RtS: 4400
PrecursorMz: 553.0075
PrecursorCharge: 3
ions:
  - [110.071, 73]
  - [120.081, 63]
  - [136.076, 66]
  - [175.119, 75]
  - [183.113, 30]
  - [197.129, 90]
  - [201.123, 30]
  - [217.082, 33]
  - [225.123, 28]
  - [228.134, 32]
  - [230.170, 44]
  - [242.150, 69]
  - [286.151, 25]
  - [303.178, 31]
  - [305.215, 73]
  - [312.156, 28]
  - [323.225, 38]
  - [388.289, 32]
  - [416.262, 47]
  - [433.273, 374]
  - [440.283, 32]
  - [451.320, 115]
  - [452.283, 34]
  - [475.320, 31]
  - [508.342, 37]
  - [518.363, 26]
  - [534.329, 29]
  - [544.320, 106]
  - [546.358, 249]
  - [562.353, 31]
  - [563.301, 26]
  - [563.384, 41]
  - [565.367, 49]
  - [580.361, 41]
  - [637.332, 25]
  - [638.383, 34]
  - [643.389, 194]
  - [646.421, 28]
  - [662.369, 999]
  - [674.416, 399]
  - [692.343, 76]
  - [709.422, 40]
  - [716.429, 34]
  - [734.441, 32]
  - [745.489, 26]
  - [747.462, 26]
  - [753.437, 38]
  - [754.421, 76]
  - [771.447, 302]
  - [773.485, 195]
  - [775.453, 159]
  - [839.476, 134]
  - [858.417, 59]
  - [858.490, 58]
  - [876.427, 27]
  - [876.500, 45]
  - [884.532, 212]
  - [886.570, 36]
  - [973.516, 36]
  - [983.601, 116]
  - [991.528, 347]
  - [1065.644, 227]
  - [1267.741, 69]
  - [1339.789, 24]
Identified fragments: 175.119: y(1) +R; 303.178: y(2) +Q; 416.262: y(3) +L; 544.320: y(4) +Q; 643.389: y(5) +V; 771.447: y(6) +Q; 884.532: y(7) +L; 983.601: y(8) +V; 433.273: b(1) +[TMTpro]-Q; 546.358: b(2) +I; 674.416: b(3) +Q; 773.485: b(4) +V; 886.570: b(5) +L; 286.151: y(2)-NH3; 754.421: y(6)-NH3; 518.363: a(2); 646.421: a(3); 745.489: a(4); 228.134: internal-QV; 242.150: internal-IQ; 305.215: cleaved tag
Peptide matches:
* [TMTpro]-QIQVLQVQLQR (confidence 0.99)
Error: -0.0 ppm
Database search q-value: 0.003
Organism: Rattus norvegicus
Measured neutral mass: 1656.001 Da

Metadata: The sample analysed here came from Rattus norvegicus. Sample conditions: material: hippocampus; time: young adult (8 weeks old at start); tmt mix: ethanol gavage and water gavage rats; fraction: 11. Protease: trypsin. Instrument | Q Exactive HF.